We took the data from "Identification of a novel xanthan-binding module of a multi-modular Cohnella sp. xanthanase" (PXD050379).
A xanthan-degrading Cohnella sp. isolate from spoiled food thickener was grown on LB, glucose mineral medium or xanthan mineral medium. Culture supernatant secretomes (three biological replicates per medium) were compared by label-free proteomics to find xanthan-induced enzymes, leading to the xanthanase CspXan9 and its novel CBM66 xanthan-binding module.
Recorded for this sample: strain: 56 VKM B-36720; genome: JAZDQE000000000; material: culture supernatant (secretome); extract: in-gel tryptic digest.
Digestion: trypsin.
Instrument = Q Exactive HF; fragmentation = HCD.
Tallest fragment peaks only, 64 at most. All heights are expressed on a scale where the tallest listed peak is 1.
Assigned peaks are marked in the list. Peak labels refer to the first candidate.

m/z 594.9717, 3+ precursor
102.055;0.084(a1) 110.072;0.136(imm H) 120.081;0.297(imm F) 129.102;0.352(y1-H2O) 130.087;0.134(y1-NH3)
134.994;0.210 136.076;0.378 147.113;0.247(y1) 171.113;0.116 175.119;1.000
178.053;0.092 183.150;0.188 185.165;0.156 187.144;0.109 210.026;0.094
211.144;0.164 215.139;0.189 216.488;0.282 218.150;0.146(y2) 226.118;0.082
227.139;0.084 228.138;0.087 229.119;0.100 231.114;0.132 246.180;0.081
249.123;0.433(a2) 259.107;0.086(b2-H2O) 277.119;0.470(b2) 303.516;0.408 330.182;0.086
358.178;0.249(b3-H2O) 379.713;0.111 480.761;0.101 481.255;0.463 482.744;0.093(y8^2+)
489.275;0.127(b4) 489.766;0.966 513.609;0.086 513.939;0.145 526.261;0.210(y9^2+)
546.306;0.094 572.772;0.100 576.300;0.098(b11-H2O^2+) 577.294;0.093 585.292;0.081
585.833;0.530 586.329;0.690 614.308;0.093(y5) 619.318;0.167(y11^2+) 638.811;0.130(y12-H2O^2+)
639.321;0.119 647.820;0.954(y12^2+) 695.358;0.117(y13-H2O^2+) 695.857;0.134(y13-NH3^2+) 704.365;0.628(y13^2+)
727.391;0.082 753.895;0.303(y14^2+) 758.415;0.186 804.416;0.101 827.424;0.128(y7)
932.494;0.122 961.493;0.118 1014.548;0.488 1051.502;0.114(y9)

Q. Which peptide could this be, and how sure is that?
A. EFVLGSVSHNVMQHAK
Probability correct: 99%

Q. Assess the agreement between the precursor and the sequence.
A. The calculated m/z comes out at 594.9700, for an error of +2.8 ppm.

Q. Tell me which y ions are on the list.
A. y1, y2, y5, y7, y8, y9, y11, y12, y13 and y14.